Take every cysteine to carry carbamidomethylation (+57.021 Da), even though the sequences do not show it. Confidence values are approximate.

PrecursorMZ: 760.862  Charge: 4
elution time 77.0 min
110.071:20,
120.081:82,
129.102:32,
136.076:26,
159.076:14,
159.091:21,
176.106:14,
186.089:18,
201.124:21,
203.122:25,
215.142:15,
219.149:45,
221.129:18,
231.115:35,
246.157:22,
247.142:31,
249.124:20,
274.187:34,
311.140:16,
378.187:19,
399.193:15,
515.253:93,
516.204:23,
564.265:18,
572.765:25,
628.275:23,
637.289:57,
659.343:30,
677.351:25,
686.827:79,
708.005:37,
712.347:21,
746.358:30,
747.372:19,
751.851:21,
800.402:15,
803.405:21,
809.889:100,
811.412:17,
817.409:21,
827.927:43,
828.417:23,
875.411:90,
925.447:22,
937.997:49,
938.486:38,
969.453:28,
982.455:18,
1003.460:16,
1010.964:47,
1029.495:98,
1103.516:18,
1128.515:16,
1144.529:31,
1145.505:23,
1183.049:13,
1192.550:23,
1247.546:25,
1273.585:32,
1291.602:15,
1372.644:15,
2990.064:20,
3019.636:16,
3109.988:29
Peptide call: FTVDTISAGQGDVMVFVEDPEGNKEEAR (prob. 0.99)
PTMs: none
Theoretical neutral mass: 3039.4131 Da
Intensity explained: 63%
Taxon: Mus musculus
Precursor neutral mass: 3039.419 Da
Order not fixed by the main ion series: F1-T2, V3-T5, S7-A8, G9-Q10, V15-F16, P20-E21, G22-E26, A27-R28
Peak annotations: y14²⁺ at 809.889, y9 at 1029.495, y9²⁺ at 515.253, y15²⁺ at 875.411, imm. F at 120.081, y12²⁺ at 686.827, y11²⁺ at 637.289, y18²⁺ at 1010.964, int VF-CO at 219.149, b2-H2O at 231.115, y11 at 1273.585, y10 at 1144.529, int VF at 247.142, b6-H2O at 659.343, b6 at 677.351, y10²⁺ at 572.765, y11-H2O²⁺ at 628.275, b12 at 1192.550, y2 at 246.157, y13-NH3²⁺ at 751.851, y7 at 803.405, b8-H2O at 817.409, int TV at 201.124, b2 at 249.124, int MVF at 378.187, b5 at 564.265, int GQ at 186.089, y17²⁺ at 982.455, y20²⁺ at 1103.516, a2 at 221.129, b10-NH3 at 1003.460, y12 at 1372.644, b13 at 1291.602, int SA at 159.076

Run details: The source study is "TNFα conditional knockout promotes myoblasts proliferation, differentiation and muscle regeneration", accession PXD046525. The sample derives from Mus musculus. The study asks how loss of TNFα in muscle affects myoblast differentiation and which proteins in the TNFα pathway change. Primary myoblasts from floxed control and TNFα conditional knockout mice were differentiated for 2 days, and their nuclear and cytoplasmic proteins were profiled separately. Nuclear/cytoplasmic protein kit extraction, sonication, acetone precipitation, trypsin digestion, DTT/IAA; nanoLC (EASY-nLC 1200, 25 cm C18, 90 min gradient) on Orbitrap Exploris 480 with FAIMS (-45/-65 V), DDA top-25 HCD. Sample details: material: primary myoblasts; genotype: floxed control (Tnf flox); time: 2 days differentiation; extract: nuclear protein fraction. Proteins were subjected to digestion with trypsin. Which instrument and fragmentation? Orbitrap Exploris 480 and HCD.